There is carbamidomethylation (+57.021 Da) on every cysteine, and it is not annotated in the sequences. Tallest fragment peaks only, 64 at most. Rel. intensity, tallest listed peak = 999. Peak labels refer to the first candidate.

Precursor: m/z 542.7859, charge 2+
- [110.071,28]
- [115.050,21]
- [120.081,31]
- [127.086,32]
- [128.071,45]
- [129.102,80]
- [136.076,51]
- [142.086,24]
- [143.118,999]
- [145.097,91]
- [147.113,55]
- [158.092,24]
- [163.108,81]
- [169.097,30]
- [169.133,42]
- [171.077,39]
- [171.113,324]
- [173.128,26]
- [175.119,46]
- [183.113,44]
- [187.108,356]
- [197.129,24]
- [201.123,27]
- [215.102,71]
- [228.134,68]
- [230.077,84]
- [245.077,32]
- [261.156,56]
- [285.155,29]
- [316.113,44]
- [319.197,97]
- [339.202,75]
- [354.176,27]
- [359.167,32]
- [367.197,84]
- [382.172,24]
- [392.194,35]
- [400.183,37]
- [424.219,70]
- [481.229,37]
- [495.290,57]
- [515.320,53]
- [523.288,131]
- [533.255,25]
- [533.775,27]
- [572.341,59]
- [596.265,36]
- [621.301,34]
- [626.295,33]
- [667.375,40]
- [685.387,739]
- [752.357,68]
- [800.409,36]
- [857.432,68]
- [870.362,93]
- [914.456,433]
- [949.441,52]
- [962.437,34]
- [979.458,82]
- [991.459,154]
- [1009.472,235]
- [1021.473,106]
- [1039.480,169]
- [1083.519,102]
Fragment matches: y1 = 147.113, y5 = 515.320, y6 = 572.341, y7 = 685.387, y8 = 800.409, y9 = 857.432, y10 = 914.456, b2 = 171.113, b3 = 228.134, b4 = 285.155, b5 = 400.183, y1-H2O = 129.102, y8-NH3++ = 392.194, b5-H2O = 382.172, a2 = 143.118, parent-H2O++ = 533.775, int. GG = 115.050, int. P[+15.9949]G = 171.077, int. GGD = 230.077
What it could be:
#1 GLGGDP[+15.9949]GP[+15.9949]VGVK 75%
Precursor neutral mass: 1083.557 Da

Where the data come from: The sample under study is from Danio rerio. The sample: material: larval heads. Proteins were cut into peptides with trypsin. Source instrument: Q Exactive. Fragment peaks have been charge-reduced to 1+ wherever their charge could be determined.